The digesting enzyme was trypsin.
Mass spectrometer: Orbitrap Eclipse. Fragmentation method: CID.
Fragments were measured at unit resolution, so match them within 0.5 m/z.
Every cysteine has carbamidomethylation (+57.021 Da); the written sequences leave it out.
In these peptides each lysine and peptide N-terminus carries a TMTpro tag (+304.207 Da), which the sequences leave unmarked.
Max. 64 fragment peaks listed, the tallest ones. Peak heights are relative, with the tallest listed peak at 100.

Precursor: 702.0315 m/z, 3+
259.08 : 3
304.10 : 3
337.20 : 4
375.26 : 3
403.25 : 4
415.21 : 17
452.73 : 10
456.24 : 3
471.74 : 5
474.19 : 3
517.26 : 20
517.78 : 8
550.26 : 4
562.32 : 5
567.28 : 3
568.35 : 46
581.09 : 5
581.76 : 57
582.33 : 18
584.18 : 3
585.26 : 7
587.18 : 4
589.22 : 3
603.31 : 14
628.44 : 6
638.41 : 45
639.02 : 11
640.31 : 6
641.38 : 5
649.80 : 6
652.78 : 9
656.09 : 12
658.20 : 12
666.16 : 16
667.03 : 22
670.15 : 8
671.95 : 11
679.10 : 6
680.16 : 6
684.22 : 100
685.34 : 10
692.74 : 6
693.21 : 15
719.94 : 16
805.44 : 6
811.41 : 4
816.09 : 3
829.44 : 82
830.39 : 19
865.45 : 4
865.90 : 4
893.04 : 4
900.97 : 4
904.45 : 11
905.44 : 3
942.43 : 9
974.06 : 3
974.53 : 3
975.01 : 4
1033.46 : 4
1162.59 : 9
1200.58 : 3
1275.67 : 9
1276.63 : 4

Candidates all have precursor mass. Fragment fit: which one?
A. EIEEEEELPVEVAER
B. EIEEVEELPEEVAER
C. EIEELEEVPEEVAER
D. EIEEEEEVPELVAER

Answer: B (EIEEVEELPEEVAER). Per candidate, the matched b and y ions number 5 for A, 14 for B, 8 for C and 5 for D.

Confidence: probable
Labelled peaks: 304.10 = y2 | 375.26 = y3 | 415.21 = y7++ | 452.73 = b5++ | 456.24 = y4-H2O | 471.74 = y8++ | 474.19 = y4 | 517.26 = b6++ | 581.76 = b7++ | 585.26 = y5-H2O | 603.31 = y5 | 638.41 = b8++ | 805.44 = b4 | 811.41 = y7-H2O | 816.09 = b11++ | 829.44 = y7 | 830.39 = y7 isotope | 865.45 = b12++ | 900.97 = b13++ | 904.45 = b5 | 905.44 = b5 isotope | 942.43 = y8 | 1033.46 = b6 | 1162.59 = b7 | 1200.58 = y10 | 1275.67 = b8 | 1276.63 = b8 isotope